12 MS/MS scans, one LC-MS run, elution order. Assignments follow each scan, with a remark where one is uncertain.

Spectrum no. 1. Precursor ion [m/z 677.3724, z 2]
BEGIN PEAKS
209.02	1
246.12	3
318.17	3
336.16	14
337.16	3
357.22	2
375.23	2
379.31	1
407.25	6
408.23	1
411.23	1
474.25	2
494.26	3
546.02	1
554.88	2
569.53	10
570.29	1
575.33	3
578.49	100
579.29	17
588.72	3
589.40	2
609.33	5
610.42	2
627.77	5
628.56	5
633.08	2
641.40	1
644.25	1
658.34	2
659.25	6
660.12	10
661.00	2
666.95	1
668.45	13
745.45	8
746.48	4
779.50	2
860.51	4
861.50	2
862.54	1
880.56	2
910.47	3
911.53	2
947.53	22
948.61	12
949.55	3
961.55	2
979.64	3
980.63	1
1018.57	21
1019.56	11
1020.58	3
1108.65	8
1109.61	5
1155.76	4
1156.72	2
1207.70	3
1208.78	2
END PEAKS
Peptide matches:
1. VVHASDK(+42.01)TVEVK | 99%
What each peak is: 246.12: y(2) | 375.23: y(3) | 575.33: y(5) | 745.45: y(6) | 860.51: y(7) | 947.53: y(8) | 1018.57: y(9) | 1155.76: y(10) | 578.49: y(10)++ | 627.77: y(11)++ | 336.16: b(3) | 407.25: b(4) | 494.26: b(5) | 609.33: b(6) | 979.64: b(9) | 1108.65: b(10) | 1207.70: b(11) | 569.53: y(10)-H2O++ | 318.17: b(3)-H2O | 961.55: b(9)-H2O | 668.45: precursor-H2O++ | 408.23: b(4) isotope | 610.42: b(6) isotope | 746.48: y(6) isotope | 861.50: y(7) isotope | 948.61: y(8) isotope | 980.63: b(9) isotope | 1019.56: y(9) isotope | 1109.61: b(10) isotope | 1156.72: y(10) isotope | 1208.78: b(11) isotope

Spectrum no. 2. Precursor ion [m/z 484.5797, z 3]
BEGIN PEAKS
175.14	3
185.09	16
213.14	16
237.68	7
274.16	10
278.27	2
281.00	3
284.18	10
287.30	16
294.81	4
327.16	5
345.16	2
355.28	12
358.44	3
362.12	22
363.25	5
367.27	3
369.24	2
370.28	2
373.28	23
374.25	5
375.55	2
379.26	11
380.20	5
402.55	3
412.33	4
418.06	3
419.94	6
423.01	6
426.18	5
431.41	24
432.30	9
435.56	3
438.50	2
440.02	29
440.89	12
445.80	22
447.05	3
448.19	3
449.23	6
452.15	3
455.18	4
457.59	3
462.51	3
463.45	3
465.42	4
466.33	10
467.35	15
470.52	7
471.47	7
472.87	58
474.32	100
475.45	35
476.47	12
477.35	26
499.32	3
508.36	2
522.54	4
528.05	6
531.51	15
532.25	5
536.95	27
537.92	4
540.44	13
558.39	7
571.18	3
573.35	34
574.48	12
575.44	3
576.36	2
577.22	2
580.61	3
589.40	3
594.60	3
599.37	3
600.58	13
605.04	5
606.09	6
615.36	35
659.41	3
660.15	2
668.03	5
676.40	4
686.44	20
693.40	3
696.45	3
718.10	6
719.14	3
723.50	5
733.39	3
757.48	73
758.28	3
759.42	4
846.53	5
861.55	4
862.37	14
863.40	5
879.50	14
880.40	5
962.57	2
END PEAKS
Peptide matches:
1. QNHPESGEVTVRV | 99%
What each peak is: 274.16: y(2) | 373.28: y(3) | 474.32: y(4) | 573.35: y(5) | 287.30: y(5)++ | 759.42: y(7) | 846.53: y(8) | 536.95: y(10)++ | 477.35: b(4) | 693.40: b(6) | 879.50: b(8) | 540.44: b(10)++ | 445.80: b(12)+++ | 355.28: y(3)-H2O | 362.12: b(3)-H2O | 862.37: b(8)-NH3 | 431.41: b(8)-H2O++ | 374.25: y(3) isotope | 475.45: y(4) isotope | 574.48: y(5) isotope | 863.40: b(8)-NH3 isotope | 880.40: b(8) isotope

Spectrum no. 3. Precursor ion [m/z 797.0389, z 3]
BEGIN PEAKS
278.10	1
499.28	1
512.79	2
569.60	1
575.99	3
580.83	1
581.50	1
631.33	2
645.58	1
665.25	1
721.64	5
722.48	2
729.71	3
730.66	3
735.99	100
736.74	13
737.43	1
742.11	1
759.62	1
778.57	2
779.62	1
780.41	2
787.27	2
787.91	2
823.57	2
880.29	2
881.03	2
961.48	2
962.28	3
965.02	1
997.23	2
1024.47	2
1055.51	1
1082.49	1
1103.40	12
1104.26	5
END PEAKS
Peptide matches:
1. LAPDAYNNQIEYEHRAPECR | 90%
What each peak is: 880.29: y(14)++ | 1103.40: y(18)++ | 735.99: y(18)+++

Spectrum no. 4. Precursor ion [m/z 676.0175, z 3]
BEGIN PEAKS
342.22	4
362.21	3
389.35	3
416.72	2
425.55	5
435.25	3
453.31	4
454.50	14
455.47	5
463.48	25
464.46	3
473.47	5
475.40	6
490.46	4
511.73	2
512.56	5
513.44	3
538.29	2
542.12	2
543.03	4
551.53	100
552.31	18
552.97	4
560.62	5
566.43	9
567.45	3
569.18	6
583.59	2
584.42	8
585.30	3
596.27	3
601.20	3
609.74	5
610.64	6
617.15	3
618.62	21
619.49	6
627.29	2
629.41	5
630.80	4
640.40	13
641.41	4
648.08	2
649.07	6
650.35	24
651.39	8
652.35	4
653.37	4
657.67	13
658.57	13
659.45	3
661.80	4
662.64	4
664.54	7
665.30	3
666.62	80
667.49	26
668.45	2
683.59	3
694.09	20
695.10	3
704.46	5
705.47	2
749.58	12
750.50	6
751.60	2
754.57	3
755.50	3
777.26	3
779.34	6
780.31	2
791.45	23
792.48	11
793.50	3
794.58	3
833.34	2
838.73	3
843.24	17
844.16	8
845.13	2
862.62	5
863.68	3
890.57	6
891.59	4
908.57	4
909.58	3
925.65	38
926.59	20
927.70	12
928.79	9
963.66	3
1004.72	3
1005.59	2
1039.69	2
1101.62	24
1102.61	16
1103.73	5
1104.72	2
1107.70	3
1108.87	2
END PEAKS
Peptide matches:
1. GNK(+42.01)K(+42.01)KPGMPNVSNDLSQK | 40%
2. GNK(+42.01)KK(+42.01)PGMPNVSNDLSQK | 35%
3. GNKK(+42.01)K(+42.01)PGMPNVSNDLSQK | 15%
What each peak is, taking the likeliest candidate: 362.21: y(3) | 475.40: y(4) | 704.46: y(6) | 791.45: y(7) | 890.57: y(8) | 1101.62: y(10) | 551.53: y(10)++ | 694.09: y(13)++ | 843.24: y(15)++ | 342.22: b(3) | 640.40: b(5) | 925.65: b(8) | 463.48: b(8)++ | 618.62: b(11)++ | 641.41: b(5) isotope | 705.47: y(6) isotope | 792.48: y(7) isotope | 926.59: b(8) isotope | 1102.61: y(10) isotope

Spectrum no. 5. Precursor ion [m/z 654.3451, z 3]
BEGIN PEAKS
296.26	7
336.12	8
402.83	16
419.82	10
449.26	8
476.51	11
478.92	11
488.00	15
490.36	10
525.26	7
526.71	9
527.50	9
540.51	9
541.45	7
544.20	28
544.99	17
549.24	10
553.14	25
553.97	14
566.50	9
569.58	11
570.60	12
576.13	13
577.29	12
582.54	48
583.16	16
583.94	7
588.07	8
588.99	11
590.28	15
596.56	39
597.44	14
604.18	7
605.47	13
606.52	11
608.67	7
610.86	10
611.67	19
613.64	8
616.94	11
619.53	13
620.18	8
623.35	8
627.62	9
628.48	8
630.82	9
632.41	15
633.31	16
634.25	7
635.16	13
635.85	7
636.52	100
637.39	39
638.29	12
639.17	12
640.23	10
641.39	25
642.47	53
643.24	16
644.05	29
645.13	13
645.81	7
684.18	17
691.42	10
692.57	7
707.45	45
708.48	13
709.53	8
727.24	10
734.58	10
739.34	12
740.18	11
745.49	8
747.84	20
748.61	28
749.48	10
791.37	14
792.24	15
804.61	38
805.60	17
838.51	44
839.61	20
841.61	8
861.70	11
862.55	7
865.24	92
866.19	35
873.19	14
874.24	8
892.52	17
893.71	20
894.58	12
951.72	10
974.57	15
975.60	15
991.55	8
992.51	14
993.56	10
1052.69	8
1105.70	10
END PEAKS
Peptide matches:
1. ESHLQNLSTLMAPTYKK | 99%
What each peak is: 636.52: y(5) | 707.45: y(6) | 838.51: y(7) | 951.72: y(8) | 476.51: y(8)++ | 1052.69: y(9) | 570.60: y(10)++ | 684.18: y(12)++ | 804.61: y(14)++ | 873.19: y(15)++ | 582.54: y(15)+++ | 336.12: b(3)-H2O | 449.26: b(4)-H2O | 637.39: y(5) isotope | 708.48: y(6) isotope | 839.61: y(7) isotope

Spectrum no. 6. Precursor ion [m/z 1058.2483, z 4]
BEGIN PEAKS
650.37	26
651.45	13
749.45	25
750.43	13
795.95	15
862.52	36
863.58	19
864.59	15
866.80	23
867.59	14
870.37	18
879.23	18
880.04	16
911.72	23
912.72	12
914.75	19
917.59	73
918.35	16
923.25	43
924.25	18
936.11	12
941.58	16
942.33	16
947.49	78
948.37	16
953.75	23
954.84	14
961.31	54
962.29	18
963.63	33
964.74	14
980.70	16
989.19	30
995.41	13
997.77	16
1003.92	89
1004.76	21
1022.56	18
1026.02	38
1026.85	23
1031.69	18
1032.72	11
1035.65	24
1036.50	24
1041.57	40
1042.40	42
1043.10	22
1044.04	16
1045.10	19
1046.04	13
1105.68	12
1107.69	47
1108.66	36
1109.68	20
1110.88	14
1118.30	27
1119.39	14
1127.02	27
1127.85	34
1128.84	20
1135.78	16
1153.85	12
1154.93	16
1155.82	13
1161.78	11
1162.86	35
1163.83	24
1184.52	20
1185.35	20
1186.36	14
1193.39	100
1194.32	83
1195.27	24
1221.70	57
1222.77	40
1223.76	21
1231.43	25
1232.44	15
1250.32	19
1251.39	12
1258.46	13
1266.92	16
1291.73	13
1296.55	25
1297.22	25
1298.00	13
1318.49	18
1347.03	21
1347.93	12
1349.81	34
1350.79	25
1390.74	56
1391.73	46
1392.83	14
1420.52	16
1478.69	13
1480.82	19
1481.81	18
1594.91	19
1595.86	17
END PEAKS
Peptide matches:
1. EGRPFSGVTAC(+57.02)LDFC(+57.02)AHAHRDLHNMQNGSTLVC(+57.02)TLTR at M+1 | 80%
2. EGRPFSGVTAC(+57.02)LDFC(+57.02)AHAHRDLHNMQN(+0.98)GSTLVC(+57.02)TLTR | 15%
What each peak is, taking the likeliest candidate: 650.37: y(5) | 749.45: y(6) | 862.52: y(7) | 963.63: y(8) | 1107.69: y(10) | 1221.70: y(11) | 1349.81: y(12) | 1480.82: y(13) | 1594.91: y(14) | 923.25: y(16)++ | 1162.86: y(20)++ | 1231.43: y(21)++ | 1266.92: y(22)++ | 1420.52: y(24)++ | 947.49: y(24)+++ | 1390.74: b(13) | 953.75: b(17)++ | 989.19: b(18)++ | 1135.78: b(20)++ | 1193.39: b(21)++ | 1318.49: b(23)++ | 1003.92: b(26)+++ | 1041.57: b(27)+++ | 651.45: y(5) isotope | 750.43: y(6) isotope | 863.58: y(7) isotope | 964.74: y(8) isotope | 1108.66: y(10) isotope | 1222.77: y(11) isotope | 1350.79: y(12) isotope | 1391.73: b(13) isotope | 1481.81: y(13) isotope | 1595.86: y(14) isotope

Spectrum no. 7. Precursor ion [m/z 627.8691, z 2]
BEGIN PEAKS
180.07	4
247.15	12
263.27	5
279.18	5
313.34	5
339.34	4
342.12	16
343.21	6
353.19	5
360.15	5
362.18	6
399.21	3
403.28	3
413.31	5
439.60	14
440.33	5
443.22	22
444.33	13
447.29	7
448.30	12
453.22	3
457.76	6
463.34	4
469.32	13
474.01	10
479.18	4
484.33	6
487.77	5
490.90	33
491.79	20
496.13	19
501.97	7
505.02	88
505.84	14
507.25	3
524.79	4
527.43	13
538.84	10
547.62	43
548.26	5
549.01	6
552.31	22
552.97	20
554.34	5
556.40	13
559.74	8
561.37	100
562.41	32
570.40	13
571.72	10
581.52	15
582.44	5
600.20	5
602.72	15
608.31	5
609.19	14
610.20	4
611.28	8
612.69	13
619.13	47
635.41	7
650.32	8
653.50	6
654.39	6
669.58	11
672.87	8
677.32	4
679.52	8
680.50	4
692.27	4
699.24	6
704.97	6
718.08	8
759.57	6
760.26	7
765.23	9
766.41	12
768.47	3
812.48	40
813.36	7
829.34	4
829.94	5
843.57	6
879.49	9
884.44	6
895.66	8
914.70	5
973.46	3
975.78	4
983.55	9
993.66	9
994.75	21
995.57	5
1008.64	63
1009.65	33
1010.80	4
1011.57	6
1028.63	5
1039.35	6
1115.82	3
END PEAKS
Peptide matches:
1. LLDTPIKNLLD | 99%
What each peak is: 247.15: y(2) | 360.15: y(3) | 812.48: y(7) | 1028.63: y(9) | 342.12: b(3) | 443.22: b(4) | 653.50: b(6) | 1008.64: b(9) | 505.02: b(9)++ | 561.37: b(10)++ | 1011.57: y(9)-NH3 | 635.41: b(6)-H2O | 448.30: b(8)++ or y(8)-H2O++ | 619.13: precursor-H2O++ | 813.36: y(7) isotope | 1009.65: b(9) isotope

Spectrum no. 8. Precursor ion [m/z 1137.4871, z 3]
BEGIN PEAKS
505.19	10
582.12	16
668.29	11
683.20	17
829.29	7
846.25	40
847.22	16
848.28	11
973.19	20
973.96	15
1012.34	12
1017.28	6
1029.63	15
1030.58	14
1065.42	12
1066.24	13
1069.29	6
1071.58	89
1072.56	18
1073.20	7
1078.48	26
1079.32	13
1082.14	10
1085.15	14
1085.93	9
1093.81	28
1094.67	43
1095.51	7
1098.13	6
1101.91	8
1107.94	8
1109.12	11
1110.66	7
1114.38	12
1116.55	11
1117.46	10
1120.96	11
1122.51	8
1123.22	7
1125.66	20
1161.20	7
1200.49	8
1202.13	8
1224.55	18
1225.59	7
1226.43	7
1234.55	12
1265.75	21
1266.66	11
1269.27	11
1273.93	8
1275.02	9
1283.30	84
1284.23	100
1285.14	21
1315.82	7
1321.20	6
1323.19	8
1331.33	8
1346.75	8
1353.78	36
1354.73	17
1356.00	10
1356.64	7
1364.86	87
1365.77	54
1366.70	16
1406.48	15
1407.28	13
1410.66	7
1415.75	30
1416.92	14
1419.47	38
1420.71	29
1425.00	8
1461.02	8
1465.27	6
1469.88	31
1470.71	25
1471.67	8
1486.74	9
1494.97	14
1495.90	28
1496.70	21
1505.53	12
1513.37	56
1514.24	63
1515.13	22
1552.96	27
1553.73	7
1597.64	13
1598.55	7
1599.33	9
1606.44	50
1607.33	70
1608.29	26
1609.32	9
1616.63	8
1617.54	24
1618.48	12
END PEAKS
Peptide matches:
1. AQWSTMC(+57.02)M(+15.99)LVELHTQSQDRFVYTC(+57.02)NEC(+57.02) | 60%
2. AQWSTM(+15.99)C(+57.02)MLVELHTQSQDRFVYTC(+57.02)NEC(+57.02) | 40%
What each peak is, taking the likeliest candidate: 582.12: y(4) | 683.20: y(5) | 846.25: y(6) | 973.19: y(15)++ | 1029.63: y(16)++ | 1353.78: y(21)++ | 1419.47: y(22)++ | 1469.88: y(23)++ | 1513.37: y(24)++ | 1606.44: y(25)++ | 1071.58: y(25)+++ | 1012.34: b(8) | 1224.55: b(10) | 1082.14: b(18)++ | 1283.30: b(21)++ | 1364.86: b(22)++ | 1616.63: b(26)++ | 829.29: y(6)-NH3 | 1073.20: b(18)-H2O++ | 847.22: y(6) isotope | 1225.59: b(10) isotope

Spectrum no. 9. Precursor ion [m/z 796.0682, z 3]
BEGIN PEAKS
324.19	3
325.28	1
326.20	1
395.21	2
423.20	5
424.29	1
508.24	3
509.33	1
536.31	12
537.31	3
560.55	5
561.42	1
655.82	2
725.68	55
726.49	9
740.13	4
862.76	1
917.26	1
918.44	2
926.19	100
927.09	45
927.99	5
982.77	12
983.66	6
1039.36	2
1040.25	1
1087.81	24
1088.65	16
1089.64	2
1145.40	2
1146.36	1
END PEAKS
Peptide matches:
1. PDPLIPC(+57.02)DLMDGRDAFLTLAR | 90%
What each peak is: 560.55: y(10)++ | 740.13: y(13)++ | 926.19: y(16)++ | 982.77: y(17)++ | 1039.36: y(18)++ | 1087.81: y(19)++ | 725.68: y(19)+++ | 1145.40: y(20)++ | 423.20: b(4) | 536.31: b(5) | 508.24: a(5) | 424.29: b(4) isotope | 537.31: b(5) isotope

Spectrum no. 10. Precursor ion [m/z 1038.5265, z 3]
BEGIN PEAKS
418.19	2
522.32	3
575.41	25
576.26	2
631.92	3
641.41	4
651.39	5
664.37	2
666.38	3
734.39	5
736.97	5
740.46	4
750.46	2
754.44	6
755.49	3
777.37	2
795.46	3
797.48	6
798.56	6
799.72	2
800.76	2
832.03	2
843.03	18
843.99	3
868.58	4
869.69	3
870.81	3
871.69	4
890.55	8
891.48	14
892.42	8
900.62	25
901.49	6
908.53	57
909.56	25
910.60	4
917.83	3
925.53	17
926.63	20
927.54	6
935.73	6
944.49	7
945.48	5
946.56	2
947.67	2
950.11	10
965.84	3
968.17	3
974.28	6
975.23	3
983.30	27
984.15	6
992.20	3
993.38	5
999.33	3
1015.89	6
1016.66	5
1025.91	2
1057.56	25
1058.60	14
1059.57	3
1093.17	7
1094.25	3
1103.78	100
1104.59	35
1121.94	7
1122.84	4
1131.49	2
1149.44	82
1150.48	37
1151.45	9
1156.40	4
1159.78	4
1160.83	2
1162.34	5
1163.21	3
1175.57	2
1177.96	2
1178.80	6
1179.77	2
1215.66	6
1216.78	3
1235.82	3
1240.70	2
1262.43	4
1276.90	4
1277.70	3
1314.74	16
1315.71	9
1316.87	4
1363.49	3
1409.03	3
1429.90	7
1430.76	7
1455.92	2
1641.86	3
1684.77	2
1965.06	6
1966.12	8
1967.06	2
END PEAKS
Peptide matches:
1. LIAGPAANSLPPIVDPDPLIPC(+57.02)DLMDGRDA | 90%
What each peak is: 418.19: y(4) | 664.37: y(6) | 777.37: y(7) | 892.42: y(8) | 1149.44: y(10) | 575.41: y(10)++ | 1684.77: y(15) | 843.03: y(15)++ | 900.62: y(16)++ | 950.11: y(17)++ | 1103.78: y(20)++ | 795.46: b(9) | 908.53: b(10) | 1215.66: b(13) | 1314.74: b(14) | 1429.90: b(15) | 1641.86: b(17) | 926.63: b(19)++ | 1965.06: b(20) | 983.30: b(20)++ | 1131.49: y(10)-H2O | 890.55: b(10)-H2O | 891.48: b(10)-NH3 or y(16)-H2O++ | 909.56: b(10) isotope | 1150.48: y(10) isotope | 1315.71: b(14) isotope | 1430.76: b(15) isotope | 1966.12: b(20) isotope

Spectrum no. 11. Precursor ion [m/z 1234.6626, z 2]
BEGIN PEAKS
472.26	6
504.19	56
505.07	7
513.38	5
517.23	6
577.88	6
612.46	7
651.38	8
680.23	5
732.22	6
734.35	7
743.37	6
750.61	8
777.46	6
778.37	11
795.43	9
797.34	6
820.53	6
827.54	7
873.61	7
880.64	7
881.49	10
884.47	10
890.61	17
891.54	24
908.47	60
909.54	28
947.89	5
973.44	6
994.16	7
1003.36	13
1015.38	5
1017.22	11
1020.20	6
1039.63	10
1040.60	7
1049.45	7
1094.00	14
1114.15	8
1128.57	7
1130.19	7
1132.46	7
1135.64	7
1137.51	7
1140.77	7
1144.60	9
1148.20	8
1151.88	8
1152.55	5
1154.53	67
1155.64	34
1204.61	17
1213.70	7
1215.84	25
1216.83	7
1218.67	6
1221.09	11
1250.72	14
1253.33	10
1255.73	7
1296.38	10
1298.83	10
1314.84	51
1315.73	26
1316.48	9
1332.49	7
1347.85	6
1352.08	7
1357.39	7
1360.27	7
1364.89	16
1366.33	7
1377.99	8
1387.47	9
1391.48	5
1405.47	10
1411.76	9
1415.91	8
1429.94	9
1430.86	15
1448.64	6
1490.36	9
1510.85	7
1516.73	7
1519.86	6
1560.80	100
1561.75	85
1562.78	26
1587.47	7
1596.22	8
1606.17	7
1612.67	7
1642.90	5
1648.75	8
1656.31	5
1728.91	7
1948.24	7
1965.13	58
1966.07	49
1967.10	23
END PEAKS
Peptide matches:
1. LIAGPAANSLPPIVDPDPLIPC(+57.02)DL | 90%
What each peak is: 504.19: y(4) | 827.54: y(7) | 1039.63: y(9) | 1154.53: y(10) | 1560.80: y(14) | 795.43: b(9) | 908.47: b(10) | 1215.84: b(13) | 1314.84: b(14) | 1429.94: b(15) | 1965.13: b(20) | 1137.51: y(10)-NH3 | 777.46: b(9)-H2O | 778.37: b(9)-NH3 | 890.61: b(10)-H2O | 891.54: b(10)-NH3 | 1411.76: b(15)-H2O | 880.64: a(10) | 505.07: y(4) isotope | 909.54: b(10) isotope | 1040.60: y(9) isotope | 1155.64: y(10) isotope | 1216.83: b(13) isotope | 1315.73: b(14) isotope | 1561.75: y(14) isotope | 1966.07: b(20) isotope

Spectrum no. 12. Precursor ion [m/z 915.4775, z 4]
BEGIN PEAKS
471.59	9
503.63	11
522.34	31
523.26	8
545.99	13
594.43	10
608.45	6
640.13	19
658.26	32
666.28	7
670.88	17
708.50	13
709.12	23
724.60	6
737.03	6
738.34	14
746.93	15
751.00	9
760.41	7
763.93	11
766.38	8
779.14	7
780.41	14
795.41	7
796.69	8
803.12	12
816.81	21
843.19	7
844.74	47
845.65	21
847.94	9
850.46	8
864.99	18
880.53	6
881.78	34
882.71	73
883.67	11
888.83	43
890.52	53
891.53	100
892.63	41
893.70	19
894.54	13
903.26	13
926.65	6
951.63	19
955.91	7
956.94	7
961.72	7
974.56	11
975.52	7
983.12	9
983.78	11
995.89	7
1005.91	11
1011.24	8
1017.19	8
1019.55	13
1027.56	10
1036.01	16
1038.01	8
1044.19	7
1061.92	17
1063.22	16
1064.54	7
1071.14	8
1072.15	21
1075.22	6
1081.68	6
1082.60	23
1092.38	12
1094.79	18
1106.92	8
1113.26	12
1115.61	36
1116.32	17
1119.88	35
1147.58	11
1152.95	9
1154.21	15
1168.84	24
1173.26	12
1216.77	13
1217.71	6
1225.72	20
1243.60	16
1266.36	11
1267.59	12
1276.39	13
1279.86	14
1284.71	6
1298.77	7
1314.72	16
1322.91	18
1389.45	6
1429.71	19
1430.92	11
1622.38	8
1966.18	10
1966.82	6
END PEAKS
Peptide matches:
1. LIAGPAANSLPPIVDPDPLIPC(+57.02)DLMDGRDAFLTLA | 90%
What each peak is: 1322.91: y(12) | 847.94: y(15)++ | 1115.61: y(20)++ | 1173.26: y(21)++ | 594.43: b(7) | 708.50: b(8) | 795.41: b(9) | 1314.72: b(14) | 1429.71: b(15) | 926.65: b(19)++ | 983.12: b(20)++ | 1225.72: b(24)++ | 890.52: b(10)-H2O | 891.53: b(10)-NH3 | 1216.77: b(24)-H2O++ | 880.53: a(10) | 892.63: b(10)-NH3 isotope

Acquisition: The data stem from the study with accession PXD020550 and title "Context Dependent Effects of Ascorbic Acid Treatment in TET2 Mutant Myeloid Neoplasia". Species sampled: Homo sapiens. TET2 band excised from SDS-PAGE gel, destained, in-gel digested; LC-MS/MS on LTQ Orbitrap Elite; searched in Proteome Discoverer for lysine acetylation, label-free quantification of peptide peak areas. Digest: trypsin. Mass spectrometer: LTQ Orbitrap Elite. Fragmentation method: CID. Fragment tolerance: 0.5 m/z.